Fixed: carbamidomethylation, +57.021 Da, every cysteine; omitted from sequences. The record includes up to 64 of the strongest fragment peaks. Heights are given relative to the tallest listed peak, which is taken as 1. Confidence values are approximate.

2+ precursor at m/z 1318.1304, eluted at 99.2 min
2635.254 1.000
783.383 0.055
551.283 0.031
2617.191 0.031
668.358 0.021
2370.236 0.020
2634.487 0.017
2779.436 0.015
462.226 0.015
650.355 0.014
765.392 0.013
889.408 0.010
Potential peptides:
- EPASIAVDPLSGFLYWSDWGEPAK: low
Ion assignments: 551.28 -> b6-H2O, 650.36 -> b7-H2O, 668.36 -> b7, 765.39 -> b8-H2O, 783.38 -> b8, 889.41 -> y8

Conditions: Protease for the digest: trypsin. MS used: timsTOF Pro.